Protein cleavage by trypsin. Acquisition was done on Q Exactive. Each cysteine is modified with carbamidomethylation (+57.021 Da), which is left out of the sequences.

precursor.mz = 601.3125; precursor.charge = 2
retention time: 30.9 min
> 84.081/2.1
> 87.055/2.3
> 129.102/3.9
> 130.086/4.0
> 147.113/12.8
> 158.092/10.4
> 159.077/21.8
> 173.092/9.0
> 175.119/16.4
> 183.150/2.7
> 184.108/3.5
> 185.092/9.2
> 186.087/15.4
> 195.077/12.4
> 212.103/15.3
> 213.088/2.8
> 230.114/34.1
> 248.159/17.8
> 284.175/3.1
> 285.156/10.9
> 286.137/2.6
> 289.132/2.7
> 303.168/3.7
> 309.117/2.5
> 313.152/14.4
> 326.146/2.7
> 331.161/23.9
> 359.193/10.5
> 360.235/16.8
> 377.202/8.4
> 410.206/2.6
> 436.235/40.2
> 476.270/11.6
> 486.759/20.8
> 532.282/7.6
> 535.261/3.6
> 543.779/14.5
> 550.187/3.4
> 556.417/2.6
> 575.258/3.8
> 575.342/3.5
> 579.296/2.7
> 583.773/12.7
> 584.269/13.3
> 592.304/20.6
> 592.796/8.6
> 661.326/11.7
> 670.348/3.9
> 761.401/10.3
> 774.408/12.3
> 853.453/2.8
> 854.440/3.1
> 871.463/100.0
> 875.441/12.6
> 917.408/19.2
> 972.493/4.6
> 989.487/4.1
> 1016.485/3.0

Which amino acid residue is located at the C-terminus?
R, arginine.

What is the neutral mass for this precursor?
1200.610 Da; that is (m/z − 1.00728) times 2.

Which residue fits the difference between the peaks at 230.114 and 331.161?
Peak-to-peak difference 101.047; matches threonine (T), residue mass 101.048.

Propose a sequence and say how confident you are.
  TGATPLEGDGKR | 0.99

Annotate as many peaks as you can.
mz,ion
84.081,imm(K-NH3)
158.092,y1-NH3
159.077,b2
173.092,AT internal
175.119,y1
212.103,b3-H2O
230.114,b3
303.168,a4
313.152,b4-H2O
331.161,b4
360.235,y3
410.206,b5-H2O
436.235,y8++
486.759,y9++
532.282,y5
592.304,prec-H2O++
592.796,prec-NH3++
661.326,y6
774.408,y7
853.453,y8-H2O
854.440,y8-NH3
871.463,y8
Probable co-eluting peptide: NPNNGEVVETK [z=2] - y1 147.113, y2 248.159, b3 326.146, y3 377.202, y4 476.270, y5 575.342, y7 761.401, y8 875.441, y9 989.487